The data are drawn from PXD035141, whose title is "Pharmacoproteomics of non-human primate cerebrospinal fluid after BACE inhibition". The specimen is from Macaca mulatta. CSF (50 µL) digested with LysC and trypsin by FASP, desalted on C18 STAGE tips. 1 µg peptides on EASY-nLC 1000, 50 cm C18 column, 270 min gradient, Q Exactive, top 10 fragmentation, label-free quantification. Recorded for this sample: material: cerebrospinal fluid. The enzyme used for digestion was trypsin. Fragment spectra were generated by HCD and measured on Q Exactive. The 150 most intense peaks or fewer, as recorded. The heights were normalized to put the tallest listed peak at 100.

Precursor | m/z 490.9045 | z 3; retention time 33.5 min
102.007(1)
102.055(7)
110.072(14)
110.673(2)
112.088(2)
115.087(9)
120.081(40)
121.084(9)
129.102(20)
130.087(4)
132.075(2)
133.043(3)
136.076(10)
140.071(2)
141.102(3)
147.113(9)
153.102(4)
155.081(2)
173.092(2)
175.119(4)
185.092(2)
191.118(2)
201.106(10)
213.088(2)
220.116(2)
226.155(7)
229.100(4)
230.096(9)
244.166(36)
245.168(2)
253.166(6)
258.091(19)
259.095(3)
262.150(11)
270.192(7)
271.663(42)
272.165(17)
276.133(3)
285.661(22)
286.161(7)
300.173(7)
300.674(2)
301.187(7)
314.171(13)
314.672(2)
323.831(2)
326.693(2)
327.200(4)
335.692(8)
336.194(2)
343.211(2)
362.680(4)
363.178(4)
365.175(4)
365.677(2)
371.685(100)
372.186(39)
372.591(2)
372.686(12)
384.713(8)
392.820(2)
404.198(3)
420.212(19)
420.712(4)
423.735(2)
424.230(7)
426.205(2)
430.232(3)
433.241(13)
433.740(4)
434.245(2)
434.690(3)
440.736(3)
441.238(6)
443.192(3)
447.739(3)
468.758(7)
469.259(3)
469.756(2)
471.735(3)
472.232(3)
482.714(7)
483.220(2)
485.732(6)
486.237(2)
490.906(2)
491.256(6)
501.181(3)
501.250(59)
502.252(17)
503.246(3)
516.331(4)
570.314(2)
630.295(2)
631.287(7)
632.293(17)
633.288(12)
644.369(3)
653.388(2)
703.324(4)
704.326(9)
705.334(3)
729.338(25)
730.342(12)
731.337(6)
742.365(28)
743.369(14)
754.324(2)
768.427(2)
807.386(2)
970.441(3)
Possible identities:
1) LRYHGDPMPC[Carbamidomethyl]PK | almost certain
Modified residues: carbamidomethylation on C10; Chemical formula: C64H99N19O17S2; Precursor error: +0.6 ppm; Matched intensity: 62%; Bond coverage: 9 of 11; Observed mass: 1469.692 Da; Order taken from the database: L1-R2, Y3-H4
Fragment matches: y1+ 147.113; y2+ 244.166; y3+ 404.198; y4+ 501.250; y5+ 632.293; y6+ 729.338; y6++ 365.175; b2+ 270.192; b4+ 570.314; b4++ 285.661; b5++ 314.171; b6+ 742.365; b6++ 371.685; b7++ 420.212; b8++ 485.732; y1-H2O+ 129.102; y1-NH3+ 130.087; y2-H2O+ 226.155; b2-NH3+ 253.166; b6-H2O++ 362.680; precursor+++ 490.906; internal DP-CO 185.092; internal PM-CO 201.106; internal DP 213.088; internal PM 229.100; internal PC[Carbamidomethyl]-CO 230.096; internal PC[Carbamidomethyl] 258.091; imm. H 110.072; imm. R-NH3 112.088; imm. C(cam) 133.043; imm. Y 136.076; y2+ 13C 245.168; internal PC[Carbamidomethyl] 13C 259.095; b4++ 13C 286.161; b5++ 13C 314.672; y6++ 13C 365.677; b6++ 13C 372.186; b6++ 13C2 372.686; b7++ 13C 420.712; b8++ 13C 486.237; y4+ 13C 502.252; y6+ 13C 730.342; b6+ 13C 743.369